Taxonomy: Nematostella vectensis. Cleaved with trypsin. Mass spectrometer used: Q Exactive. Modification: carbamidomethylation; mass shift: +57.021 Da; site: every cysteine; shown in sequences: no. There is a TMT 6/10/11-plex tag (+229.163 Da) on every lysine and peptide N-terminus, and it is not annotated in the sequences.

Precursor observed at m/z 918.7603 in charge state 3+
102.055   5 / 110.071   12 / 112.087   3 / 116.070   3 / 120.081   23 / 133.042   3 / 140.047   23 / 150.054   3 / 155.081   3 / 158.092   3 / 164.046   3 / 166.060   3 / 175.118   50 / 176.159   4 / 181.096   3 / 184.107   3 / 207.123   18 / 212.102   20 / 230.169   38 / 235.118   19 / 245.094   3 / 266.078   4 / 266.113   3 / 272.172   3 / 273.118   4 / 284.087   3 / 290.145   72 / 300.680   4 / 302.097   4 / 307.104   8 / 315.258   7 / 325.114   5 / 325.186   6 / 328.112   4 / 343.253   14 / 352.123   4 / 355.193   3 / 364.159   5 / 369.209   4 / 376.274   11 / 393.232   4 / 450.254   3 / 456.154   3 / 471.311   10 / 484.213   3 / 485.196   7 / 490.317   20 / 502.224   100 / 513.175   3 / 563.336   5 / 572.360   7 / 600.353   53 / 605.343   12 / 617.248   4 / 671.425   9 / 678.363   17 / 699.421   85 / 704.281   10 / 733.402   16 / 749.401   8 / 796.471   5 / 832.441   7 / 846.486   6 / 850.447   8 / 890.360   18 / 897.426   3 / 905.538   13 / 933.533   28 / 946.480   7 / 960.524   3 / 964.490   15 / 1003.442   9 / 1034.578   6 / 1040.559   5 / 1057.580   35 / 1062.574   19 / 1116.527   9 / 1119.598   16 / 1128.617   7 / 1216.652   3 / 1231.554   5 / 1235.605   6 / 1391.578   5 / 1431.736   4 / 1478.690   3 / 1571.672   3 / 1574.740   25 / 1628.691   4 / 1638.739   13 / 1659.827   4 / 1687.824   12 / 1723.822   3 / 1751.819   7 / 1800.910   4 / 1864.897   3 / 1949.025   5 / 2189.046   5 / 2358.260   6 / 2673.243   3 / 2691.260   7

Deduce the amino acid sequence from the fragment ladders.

Precursor at m/z 918.7603 and 3+, hence neutral mass 2753.259 Da.

y ions: C-terminus first, starting mass water plus a proton (19.018):
y1 175.118: +156.100 = R
y2 290.145: +115.027 = D
y4 502.224: +212.079 = a gap that may be D + P (this step gives no order)
y5 617.248: +115.024 = D
y6 704.281: +87.033 = S
y7 890.360: +186.079 = W
y8 1003.442: +113.082 = L/I
y9 1116.527: +113.085 = L/I
y10 1231.554: +115.027 = D
y11 1391.578: +160.024 = C(+57.02)
How far from the last y ion to MH+? 1362.69 = residues not identified by this step

b series, N-terminal residue first, counted from a proton (1.007):
b1 343.253: +342.246 = L/I with the terminal +229.16
b2 471.311: +128.058 = Q
b3 600.353: +129.042 = E
b4 699.421: +99.068 = V
b5 796.471: +97.050 = P
b6 933.533: +137.062 = H
b7 1062.574: +129.041 = E
b8 1119.598: +57.024 = G
b9 1216.652: +97.054 = P
b(n) 1638.739: +422.087 = residues not identified by this step
b(n) 1751.819: +113.080 = L/I
b(n) 1864.897: +113.078 = L/I

The complement of y 1391.578 lies 147.04 from b 1216.652: M(+15.99)

What the steps support is LQEVPHEGPM(+15.99)CDLLWSD<212.079>DR; they leave the rest open. Mass does not tell L from I, so L stands for either.

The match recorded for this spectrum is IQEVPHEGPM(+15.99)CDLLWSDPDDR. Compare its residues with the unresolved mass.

212.079 = PD (calculated 212.080)
Total: 2753.263 Da calculated, 2753.259 Da from the precursor.

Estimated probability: 99%
Peak identities: E immonium (102.055); H immonium (110.071); R-NH3 immonium (112.087); C(cam) immonium (133.042); int GP (155.081); y1-NH3+ (158.092); y1+ (175.118); int PH-CO (207.123); cleaved tag (230.169); int PH (235.118); int PM(+15.99) (245.094); y2-NH3+ (273.118); y2+ (290.145); a1+ (315.258); int DPD (328.112); b1+ (343.253); int PHE (364.159); b2+ (471.311); y4-H2O+ (484.213); y4-NH3+ (485.196); y4+ (502.224); a3+ (572.360); b3+ (600.353); y5+ (617.248); a4+ (671.425); b4+ (699.421); y6+ (704.281); b5+ (796.471); y7+ (890.360); precursor-CH4SO+++ (897.426); a6+ (905.538); b6+ (933.533); y8+ (1003.442); a7+ (1034.578); b7+ (1062.574); y9+ (1116.527); b8+ (1119.598); b9+ (1216.652); y10+ (1231.554); y11+ (1391.578); y13-CH4SO+ (1571.672); b12-CH4SO+ (1574.740); y14-CH4SO+ (1628.691); b12+ (1638.739); b13-CH4SO+ (1687.824); a13+ (1723.822); b13+ (1751.819); b14-CH4SO+ (1800.910); b14+ (1864.897); b17-CH4SO+ (2189.046)